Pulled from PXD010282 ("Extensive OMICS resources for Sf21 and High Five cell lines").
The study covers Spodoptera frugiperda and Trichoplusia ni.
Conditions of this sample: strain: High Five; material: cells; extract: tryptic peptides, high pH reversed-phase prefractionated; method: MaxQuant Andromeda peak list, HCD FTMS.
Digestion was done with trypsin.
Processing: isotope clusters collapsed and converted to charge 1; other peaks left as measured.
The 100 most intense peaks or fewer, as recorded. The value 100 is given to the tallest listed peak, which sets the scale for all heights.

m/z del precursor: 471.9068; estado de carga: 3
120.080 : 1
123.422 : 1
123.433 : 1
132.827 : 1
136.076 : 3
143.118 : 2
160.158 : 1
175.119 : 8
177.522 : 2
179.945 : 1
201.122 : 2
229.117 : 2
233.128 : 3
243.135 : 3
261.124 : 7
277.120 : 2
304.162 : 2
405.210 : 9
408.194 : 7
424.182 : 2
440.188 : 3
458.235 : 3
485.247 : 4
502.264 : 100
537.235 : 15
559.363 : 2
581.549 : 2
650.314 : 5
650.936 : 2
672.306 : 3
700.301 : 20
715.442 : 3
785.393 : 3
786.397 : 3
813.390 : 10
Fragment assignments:
- 175.119: y1 +R
- 304.162: y2 +E
- 405.210: y3 +T
- 502.264: y4 +P
- 261.124: b2 +YP
- 700.301: b5 +YFE
- 813.390: b6 +I
- 233.128: a2
- 672.306: a5
- 785.393: a6
- 243.135: int. EI
- 277.120: int. FE
- 408.194: int. PYF
- 537.235: int. PYFE
- 120.080: imm(F)
- 136.076: imm(Y)
What it could be:
* YPYFEIVPTER | near certain, 99%
Mods: none; Elemental formula: C68H96N14O19; Calculated mass: 1412.6976 Da; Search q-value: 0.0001; Organism: Trichoplusia ni; Neutral mass: 1412.699 Da